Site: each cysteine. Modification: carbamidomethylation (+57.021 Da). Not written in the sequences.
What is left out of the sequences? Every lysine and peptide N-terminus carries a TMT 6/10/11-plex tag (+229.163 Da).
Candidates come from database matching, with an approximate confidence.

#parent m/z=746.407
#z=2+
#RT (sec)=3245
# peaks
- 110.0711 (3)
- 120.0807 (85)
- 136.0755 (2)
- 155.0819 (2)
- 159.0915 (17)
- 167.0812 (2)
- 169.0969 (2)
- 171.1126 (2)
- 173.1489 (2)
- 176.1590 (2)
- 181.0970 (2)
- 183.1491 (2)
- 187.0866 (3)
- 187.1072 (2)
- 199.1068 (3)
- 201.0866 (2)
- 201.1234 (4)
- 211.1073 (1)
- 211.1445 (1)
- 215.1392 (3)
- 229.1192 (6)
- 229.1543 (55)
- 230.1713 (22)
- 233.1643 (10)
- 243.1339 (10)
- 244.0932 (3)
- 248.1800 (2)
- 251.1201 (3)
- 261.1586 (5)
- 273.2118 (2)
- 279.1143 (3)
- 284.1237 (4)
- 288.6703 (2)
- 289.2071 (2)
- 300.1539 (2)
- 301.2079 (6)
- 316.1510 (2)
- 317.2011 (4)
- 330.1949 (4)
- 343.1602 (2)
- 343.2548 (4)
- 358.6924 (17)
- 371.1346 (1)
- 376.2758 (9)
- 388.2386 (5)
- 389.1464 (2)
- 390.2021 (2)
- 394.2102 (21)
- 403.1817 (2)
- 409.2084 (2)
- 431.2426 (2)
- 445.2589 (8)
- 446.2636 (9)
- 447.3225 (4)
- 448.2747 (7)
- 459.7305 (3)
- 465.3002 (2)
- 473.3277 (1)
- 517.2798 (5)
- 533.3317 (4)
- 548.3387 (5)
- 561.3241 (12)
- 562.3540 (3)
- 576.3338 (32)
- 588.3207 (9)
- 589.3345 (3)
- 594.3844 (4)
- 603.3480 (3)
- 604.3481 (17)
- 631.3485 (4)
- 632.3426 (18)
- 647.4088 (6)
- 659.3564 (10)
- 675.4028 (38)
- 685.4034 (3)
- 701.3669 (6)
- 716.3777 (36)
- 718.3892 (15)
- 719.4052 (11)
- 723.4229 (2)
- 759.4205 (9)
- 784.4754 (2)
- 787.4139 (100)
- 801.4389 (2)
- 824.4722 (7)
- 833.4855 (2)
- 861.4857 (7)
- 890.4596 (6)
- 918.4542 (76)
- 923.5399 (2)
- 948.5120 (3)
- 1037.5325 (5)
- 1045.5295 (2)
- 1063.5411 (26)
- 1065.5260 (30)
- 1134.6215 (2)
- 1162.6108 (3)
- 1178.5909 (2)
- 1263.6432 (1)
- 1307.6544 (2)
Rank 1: AFQVWSDVTPL, 0.99
Modifications: only the fixed ones
Backbone bonds with an ion: 9 of 10
Organism: Homo sapiens
Interpreted peaks:
  229.1543 y(2)+
  301.2079 b(1)+
  448.2747 b(2)+
  576.3338 b(3)+
  675.4028 b(4)+
  861.4857 b(5)+
  948.5120 b(6)+
  1063.5411 b(7)+
  1162.6108 b(8)+
  1263.6432 b(9)+
  211.1445 y(2)-H2O+
  1045.5295 b(7)-H2O+
  273.2118 a(1)+
  548.3387 a(3)+
  647.4088 a(4)+
  833.4855 a(5)+
  1134.6215 a(8)+
  316.1510 int. DVT
  371.1346 int. WSD-H2O
  389.1464 int. WSD
  403.1817 int. SDVT
  120.0807 imm F
  159.0915 imm W
  230.1713 cleaved tag

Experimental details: The analysed material came from Homo sapiens. The sample: material: vitreous humor. Proteolysis was carried out with trypsin. Acquired on Orbitrap Exploris 480 with HCD.